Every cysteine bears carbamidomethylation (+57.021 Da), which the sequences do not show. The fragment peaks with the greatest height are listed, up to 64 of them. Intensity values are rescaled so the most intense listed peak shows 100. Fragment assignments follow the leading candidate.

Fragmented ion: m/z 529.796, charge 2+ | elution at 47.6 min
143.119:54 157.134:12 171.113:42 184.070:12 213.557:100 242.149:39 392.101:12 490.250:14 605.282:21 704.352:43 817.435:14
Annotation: y4 at 490.250, y5 +D at 605.282, y6 +V at 704.352, y7 +L at 817.435, b2 +GL at 171.113, b3 +A at 242.149, a2 at 143.119
Assignment: GLALVDDVTR
P(correct): 0.90
Modifications: none
Theoretical neutral mass: 1057.5768 Da
Explained intensity: 63%
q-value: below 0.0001

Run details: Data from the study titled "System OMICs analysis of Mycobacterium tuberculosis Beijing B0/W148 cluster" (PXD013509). The sample derives from Mycobacterium tuberculosis. Sample details: material: cells; medium: Middlebrook 7H9 with OADC; extract: whole-cell lysate, in-gel trypsin digest. Protease for the digest: trypsin. Which instrument? Q Exactive.